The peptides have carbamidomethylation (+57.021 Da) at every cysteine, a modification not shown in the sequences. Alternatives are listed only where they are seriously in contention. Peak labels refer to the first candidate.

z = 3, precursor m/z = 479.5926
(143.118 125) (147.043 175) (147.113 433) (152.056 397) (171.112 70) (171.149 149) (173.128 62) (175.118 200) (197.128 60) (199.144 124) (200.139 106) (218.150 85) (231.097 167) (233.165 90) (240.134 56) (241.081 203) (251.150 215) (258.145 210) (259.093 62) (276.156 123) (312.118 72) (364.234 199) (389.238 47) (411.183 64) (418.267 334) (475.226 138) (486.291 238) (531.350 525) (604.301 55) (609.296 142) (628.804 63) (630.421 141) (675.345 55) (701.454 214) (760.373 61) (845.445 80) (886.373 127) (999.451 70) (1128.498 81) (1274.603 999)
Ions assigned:
147.113 y1 +K
276.156 y2 +E
389.238 y3 +L
486.291 y4 +P
251.150 b2 +LH
364.234 b3 +I
258.145 y2-18
Assignment: LHIVTEEEPLEK (0.99)
Calculated monoisotopic mass: 1435.7559 Da; Matched intensity: 21%; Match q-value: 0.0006; From protein: SAX-2 (sax-2, Q5UBX5); Protein positions: 73-84; Taxon: Caenorhabditis elegans; Order not shown by the fragments: L1-H2, V4-E8

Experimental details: The biological material was derived from Caenorhabditis elegans. Conditions of this sample: material: whole worm lysate, RNA bait pulldown; time: gravid adult; medium: NGM plates with E. coli HB101. The protease used was trypsin. Tandem mass spectra were obtained on Q Exactive. These are deconvoluted peaks, so an ion of higher charge, the precursor included, can appear at its 1+ m/z.